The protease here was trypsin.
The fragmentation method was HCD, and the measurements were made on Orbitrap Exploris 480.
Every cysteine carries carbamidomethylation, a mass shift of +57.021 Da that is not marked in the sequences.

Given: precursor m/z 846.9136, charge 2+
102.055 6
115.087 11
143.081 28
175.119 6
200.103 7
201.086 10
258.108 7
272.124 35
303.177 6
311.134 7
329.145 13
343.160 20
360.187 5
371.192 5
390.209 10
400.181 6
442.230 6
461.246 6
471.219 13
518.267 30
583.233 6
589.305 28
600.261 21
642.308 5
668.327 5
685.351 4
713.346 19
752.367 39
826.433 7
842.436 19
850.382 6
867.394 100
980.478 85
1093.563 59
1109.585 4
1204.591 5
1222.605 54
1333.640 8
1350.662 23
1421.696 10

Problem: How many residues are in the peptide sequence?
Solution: It has 17 residues.

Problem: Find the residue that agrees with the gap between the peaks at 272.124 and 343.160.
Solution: The residue mass of alanine (A) is 71.037, which matches the gap of 71.036.

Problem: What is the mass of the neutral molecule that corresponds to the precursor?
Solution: Evaluating 2 × (m/z − 1.00728) gives 1691.813 Da.

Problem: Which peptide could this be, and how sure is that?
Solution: AAEAQELIDYAGASGAR
Chance of being right: 0.99

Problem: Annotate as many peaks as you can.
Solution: y1 175.119, y3 303.177, y4 390.209, y5 461.246, y6 518.267, y7 589.305, y8 752.367, y9 867.394, y10 980.478, y11 1093.563, y12 1222.605, y13 1350.662, y14 1421.696, b2 143.081, b3 272.124, b4 343.160, b5 471.219, b6 600.261, b7 713.346, b8 826.433, y12-H2O 1204.591, y13-NH3 1333.640, b6-NH3 583.233, a2 115.087, a7 685.351, int AQ 200.103, int AE 201.086, int QE 258.108, int EAQ-H2O 311.134, int EAQ 329.145, int QEL 371.192, int AEAQ 400.181, int AQEL 442.230, imm E 102.055

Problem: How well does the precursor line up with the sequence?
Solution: Using the theoretical m/z of 846.9130, one obtains an error of +0.7 ppm.

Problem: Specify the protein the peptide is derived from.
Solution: Xylose isomerase-like TIM barrel domain-containing protein (pRL110624, Q1M5B1, Rhizobium johnstonii), residues 81 to 97; it is shared, with other genes numbering 1.

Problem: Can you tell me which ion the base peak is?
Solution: It is y9 at m/z 867.394: the last 9 residues (DYAGASGAR), charge 1+.